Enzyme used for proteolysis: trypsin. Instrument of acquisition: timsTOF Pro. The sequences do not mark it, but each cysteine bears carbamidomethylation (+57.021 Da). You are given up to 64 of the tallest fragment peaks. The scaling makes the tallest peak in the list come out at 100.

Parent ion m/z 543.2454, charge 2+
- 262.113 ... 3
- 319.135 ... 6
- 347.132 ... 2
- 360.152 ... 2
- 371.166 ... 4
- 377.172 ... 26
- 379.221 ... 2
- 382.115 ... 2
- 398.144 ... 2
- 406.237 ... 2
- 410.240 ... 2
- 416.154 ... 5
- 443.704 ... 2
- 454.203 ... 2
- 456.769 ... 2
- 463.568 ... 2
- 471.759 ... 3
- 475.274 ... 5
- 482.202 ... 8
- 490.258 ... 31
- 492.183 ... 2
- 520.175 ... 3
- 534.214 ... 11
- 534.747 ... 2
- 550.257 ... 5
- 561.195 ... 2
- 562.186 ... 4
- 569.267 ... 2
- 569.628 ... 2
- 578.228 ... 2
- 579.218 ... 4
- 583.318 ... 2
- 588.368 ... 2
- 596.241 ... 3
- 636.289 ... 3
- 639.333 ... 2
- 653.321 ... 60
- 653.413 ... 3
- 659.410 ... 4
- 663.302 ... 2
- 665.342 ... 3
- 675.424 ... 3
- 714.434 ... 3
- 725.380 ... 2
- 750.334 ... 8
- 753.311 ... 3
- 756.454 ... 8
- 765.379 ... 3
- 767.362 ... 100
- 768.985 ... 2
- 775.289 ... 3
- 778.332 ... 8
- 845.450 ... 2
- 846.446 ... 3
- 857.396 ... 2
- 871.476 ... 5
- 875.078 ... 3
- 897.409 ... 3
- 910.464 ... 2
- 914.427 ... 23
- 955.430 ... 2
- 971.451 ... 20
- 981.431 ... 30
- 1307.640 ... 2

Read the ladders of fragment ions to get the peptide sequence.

The precursor m/z of 543.2454 at charge 2+ translates to a neutral mass of 1084.476 Da.

y ions: C-terminus first, starting mass water plus a proton (19.018):
y ion 377.172: +358.154 = residues left unassigned
y ion 490.258: +113.086 = L/I
y ion 653.321: +163.063 = Y
y ion 767.362: +114.041 = N
y ion 914.427: +147.065 = F
y ion 971.451: +57.024 = G
MH+ exceeds the last y ion by 114.03, corresponding to N

b series, read from the N-terminus, beginning at a proton (1.007):
b ion 319.135: +318.128 = residues left unassigned
b ion 596.241: +277.106 = a gap consistent with N + Y

These steps get as far as NGFNYL<358.154>, leaving the gaps open. Read L as L or I.

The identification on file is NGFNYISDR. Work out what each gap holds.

SDR accounts for the 358.154 gap (calc. 358.160).
Calculated mass 1084.494 Da; observed 1084.476 Da.

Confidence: very strong, 99%
Identified fragments:
b3 319.135
y3-NH3 360.152
y3 377.172
b4-NH3 416.154
internal GFNY 482.202
y4 490.258
b5-H2O 578.228
b5-NH3 579.218
b5 596.241
y5-NH3 636.289
y5 653.321
y6-NH3 750.334
y6 767.362
y7-NH3 897.409
y7 914.427
y8 971.451